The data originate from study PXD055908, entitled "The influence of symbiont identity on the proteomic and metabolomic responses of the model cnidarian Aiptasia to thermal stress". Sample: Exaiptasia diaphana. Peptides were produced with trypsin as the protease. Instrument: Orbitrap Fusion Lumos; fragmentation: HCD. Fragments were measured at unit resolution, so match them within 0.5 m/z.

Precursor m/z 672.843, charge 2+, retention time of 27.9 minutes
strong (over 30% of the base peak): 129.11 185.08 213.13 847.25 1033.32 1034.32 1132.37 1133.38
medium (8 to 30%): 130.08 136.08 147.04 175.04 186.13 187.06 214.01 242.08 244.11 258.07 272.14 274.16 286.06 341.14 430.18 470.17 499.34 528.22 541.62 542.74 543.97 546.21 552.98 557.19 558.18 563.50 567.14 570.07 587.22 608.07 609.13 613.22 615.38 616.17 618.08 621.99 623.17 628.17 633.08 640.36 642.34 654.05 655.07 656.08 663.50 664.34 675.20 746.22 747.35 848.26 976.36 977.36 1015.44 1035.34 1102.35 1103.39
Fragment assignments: 175.04 -> y1; 546.21 -> y4; 675.20 -> y5; 746.22 -> y6; 847.25 -> y7; 976.36 -> y8; 1033.32 -> y9; 1132.37 -> y10; 213.13 -> b2; 185.08 -> a2; 341.14 -> a4; 470.17 -> a5; 747.35 -> y6 isotope; 848.26 -> y7 isotope; 977.36 -> y8 isotope; 1034.32 -> y9 isotope; 1133.38 -> y10 isotope
Candidate: VIVGETAEQENR [99%]
PTMs: none | Monoisotopic mass: 1343.6681 Da | Bonds covered: 8 of 11 | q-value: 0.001 | Species: Exaiptasia diaphana | Observed mass: 1343.671 Da | Residues whose order the peaks leave open: V1-I2, Q9-N11